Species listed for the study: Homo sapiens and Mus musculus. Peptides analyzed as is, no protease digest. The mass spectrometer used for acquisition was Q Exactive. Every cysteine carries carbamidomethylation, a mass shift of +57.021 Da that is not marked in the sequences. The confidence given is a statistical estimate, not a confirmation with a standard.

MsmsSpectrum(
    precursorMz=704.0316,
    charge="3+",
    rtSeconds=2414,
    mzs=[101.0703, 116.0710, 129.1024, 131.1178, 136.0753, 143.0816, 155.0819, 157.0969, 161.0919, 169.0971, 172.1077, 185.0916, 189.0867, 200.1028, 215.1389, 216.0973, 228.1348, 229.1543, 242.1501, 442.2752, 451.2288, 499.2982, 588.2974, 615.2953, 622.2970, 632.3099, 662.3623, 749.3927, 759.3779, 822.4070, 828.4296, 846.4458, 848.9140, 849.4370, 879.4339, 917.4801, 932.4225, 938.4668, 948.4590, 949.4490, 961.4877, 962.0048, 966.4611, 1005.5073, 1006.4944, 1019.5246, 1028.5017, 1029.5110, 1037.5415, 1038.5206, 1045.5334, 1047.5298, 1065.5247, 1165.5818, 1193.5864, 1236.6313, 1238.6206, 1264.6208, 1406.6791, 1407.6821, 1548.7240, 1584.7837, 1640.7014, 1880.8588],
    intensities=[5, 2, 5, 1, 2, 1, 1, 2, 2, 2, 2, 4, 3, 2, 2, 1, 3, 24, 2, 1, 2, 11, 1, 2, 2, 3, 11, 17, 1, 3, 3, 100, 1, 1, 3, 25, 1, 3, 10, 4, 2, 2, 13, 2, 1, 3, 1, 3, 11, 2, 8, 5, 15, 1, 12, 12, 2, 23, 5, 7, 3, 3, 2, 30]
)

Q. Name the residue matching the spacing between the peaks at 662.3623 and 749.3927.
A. Spacing 87.0304 -> serine (S), residue mass 87.0320.

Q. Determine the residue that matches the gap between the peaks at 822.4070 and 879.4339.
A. Difference 57.0269, in line with glycine (G) (residue mass 57.0215).

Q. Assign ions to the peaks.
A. 215.1389 (y(2)) | 442.2752 (y(4)) | 499.2982 (y(5)) | 662.3623 (y(6)) | 749.3927 (y(7)) | 846.4458 (y(8)) | 917.4801 (y(9)) | 1045.5334 (y(10)) | 961.4877 (y(18)^2) | 189.0867 (b(2)) | 622.2970 (b(5)) | 822.4070 (b(7)) | 879.4339 (b(8)) | 966.4611 (b(9)) | 1065.5247 (b(10)) | 1193.5864 (b(11)) | 1264.6208 (b(12)) | 948.4590 (b(18)^2) | 828.4296 (y(8)-H2O) | 1028.5017 (y(10)-NH3) | 949.4490 (b(9)-NH3) | 1047.5298 (b(10)-H2O) | 588.2974 (b(11)-H2O^2) | 161.0919 (a(2)) | 938.4668 (a(9)) | 1236.6313 (a(12)) | 157.0969 (int(PS-CO)) | 169.0971 (int(AP)) | 172.1077 (int(QA-CO)) | 185.0916 (int(PS)) | 200.1028 (int(QA)) | 216.0973 (int(TN)) | 228.1348 (int(VQ)) | 632.3099 (int(PSYGAR)) | 101.0703 (Q immonium) | 136.0753 (Y immonium)

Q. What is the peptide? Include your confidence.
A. STNYRSLGSVQAPSYGARPV [90%]

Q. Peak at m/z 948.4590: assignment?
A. m/z 948.4590 is due to b(18)^2, that is, the first 18 residues (STNYRSLGSVQAPSYGAR), charge 2+.